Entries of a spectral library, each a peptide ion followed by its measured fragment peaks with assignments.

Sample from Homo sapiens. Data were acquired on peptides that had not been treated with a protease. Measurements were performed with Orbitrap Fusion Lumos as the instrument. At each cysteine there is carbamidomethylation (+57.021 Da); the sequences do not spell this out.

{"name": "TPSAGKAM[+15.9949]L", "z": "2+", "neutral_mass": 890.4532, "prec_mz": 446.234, "peaks": [[129.102, 13], [132.102, 1, "y1"], [147.112, 1], [153.102, 3], [157.097, 3, "internal-PS-CO"], [159.076, 2, "internal-SA"], [171.113, 18, "a2"], [173.128, 16], [181.097, 1, "b2-H2O"], [185.091, 4, "internal-PS"], [186.123, 4, "internal-GK"], [199.107, 14, "b2"], [200.139, 1, "internal-KA"], [201.123, 3], [219.079, 2, "internal-AM[+15.9949]"], [238.118, 1], [257.161, 2, "internal-AGK"], [261.155, 2], [268.129, 1, "b3-H2O"], [279.137, 2, "y2"], [286.139, 2, "b3"], [298.163, 4, "b7-H2O++"], [305.181, 2], [339.166, 7, "b4-H2O"], [344.191, 3, "internal-SAGK"], [348.686, 3], [350.175, 3, "y3"], [354.704, 1], [360.028, 4], [372.706, 2], [380.686, 3, "b8++"], [386.704, 4, "y8-H2O++"], [389.690, 3], [397.219, 2], [405.226, 2], [414.226, 6], [414.735, 2], [415.707, 2], [428.238, 1], [437.228, 5, "precursor-H2O++"], [471.292, 4, "y5-CH4SO"], [478.268, 3, "y4"], [498.266, 2], [521.273, 1], [535.290, 17, "y5"], [542.330, 3, "y6-CH4SO"], [553.308, 3], [562.265, 4], [562.318, 3], [580.275, 2], [606.327, 21, "y6"], [617.306, 4], [620.339, 1], [629.361, 13, "y7-CH4SO"], [633.356, 2], [659.315, 3], [675.346, 7, "y7-H2O"], [690.376, 23], [693.359, 58, "y7"], [703.342, 3], [726.414, 22, "y8-CH4SO"], [760.367, 1, "b8"], [790.413, 100, "y8"], [891.453, 17, "precursor"]]}
How sure: confident

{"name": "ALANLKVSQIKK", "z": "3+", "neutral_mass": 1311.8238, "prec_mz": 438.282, "peaks": [[104.070, 2], [122.081, 3], [129.102, 43, "y1-H2O"], [130.086, 5, "y1-NH3"], [147.113, 10, "y1"], [149.035, 2], [149.046, 3], [149.067, 2], [157.133, 39, "a2"], [169.949, 2], [185.128, 14, "b2"], [186.087, 10, "internal-AN"], [187.959, 9], [189.955, 12], [200.139, 3], [239.154, 3], [242.186, 3, "internal-LK"], [258.144, 2], [263.935, 3], [265.932, 4], [275.207, 7, "y2"], [283.942, 24], [299.171, 5, "internal-LAN"], [343.945, 8], [359.917, 2], [377.928, 5], [388.291, 3, "y3"], [464.276, 2], [472.316, 7, "y8++"], [479.773, 2], [500.810, 2], [505.827, 4], [526.333, 4], [528.298, 2], [534.823, 3], [554.780, 2], [555.855, 2, "y10-H2O++"], [556.347, 5, "y10-NH3++"], [564.810, 3], [575.074, 2], [592.860, 3], [603.380, 12, "y5"], [621.900, 3], [702.449, 21, "y6"], [783.475, 2], [830.545, 18, "y7"], [854.510, 7], [868.487, 2], [911.571, 11], [939.573, 17], [943.627, 5, "y8"], [1000.614, 2], [1021.753, 2], [1021.912, 3], [1038.637, 11, "b10"], [1040.645, 10, "y9-NH3"], [1057.670, 26, "y9"], [1128.708, 100, "y10"], [1138.685, 6], [1166.698, 11], [1231.672, 7], [1241.788, 18, "y11"], [1295.775, 8], [1313.788, 4]]}
How sure: confident

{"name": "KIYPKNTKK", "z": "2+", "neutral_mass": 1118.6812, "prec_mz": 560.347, "peaks": [[129.102, 11, "y1-H2O"], [147.112, 2, "y1"], [197.164, 1], [242.186, 2, "b2"], [247.143, 2], [377.253, 1, "a3"], [405.249, 2, "b3"], [478.784, 1, "b8-NH3++"], [496.257, 1], [507.616, 2], [513.292, 4], [513.627, 2], [538.294, 1], [541.276, 2], [551.344, 3, "precursor-H2O++"], [554.976, 1], [569.339, 2, "internal-PKNTK"], [715.445, 13, "y6"], [732.403, 3], [843.509, 1], [845.485, 1, "b7"], [860.496, 1, "y7-H2O"], [878.508, 27, "y7"], [973.583, 9, "b8"], [991.593, 14, "y8"], [1054.647, 5], [1055.547, 4], [1101.598, 2], [1102.671, 10], [1119.605, 21], [1119.691, 100, "precursor"]]}
How sure: confident